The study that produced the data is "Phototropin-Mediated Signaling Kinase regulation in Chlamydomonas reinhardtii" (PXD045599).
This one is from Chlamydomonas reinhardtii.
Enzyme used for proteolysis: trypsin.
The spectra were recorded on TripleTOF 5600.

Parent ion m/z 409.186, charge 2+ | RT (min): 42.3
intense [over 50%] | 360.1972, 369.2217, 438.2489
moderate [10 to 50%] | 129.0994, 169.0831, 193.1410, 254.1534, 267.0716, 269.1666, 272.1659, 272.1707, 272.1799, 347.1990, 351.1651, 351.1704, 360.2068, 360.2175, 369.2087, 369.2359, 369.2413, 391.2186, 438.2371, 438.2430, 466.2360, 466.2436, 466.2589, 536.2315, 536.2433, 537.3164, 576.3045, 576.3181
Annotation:
m/z 272.1707: y2
m/z 369.2217: y3
m/z 536.2315: y4
m/z 438.2430: y4-H3PO4
m/z 537.3164: y5-H3PO4
m/z 351.1651: b4-H3PO4
m/z 254.1534: a3
m/z 360.1972: precursor-H3PO4^2
m/z 267.0716: internal VS[+79.9663]
Best candidate: [-17.0265]-QAVS[+79.9663]PPR [0.99]
Modifications: cyclisation to pyroglutamate on the N-terminus and phosphorylation on S4
Theoretical neutral mass: 816.3531 Da
Matched intensity: 46%
Cleavages seen: 3 of 6
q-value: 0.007
Protein: Uncharacterized protein (CHLRE_08g375850v5, A0A2K3DHN5)
Protein positions: 189-195
Observed mass: 816.357 Da
Residues whose order the peaks leave open: Q1-V3, P6-R7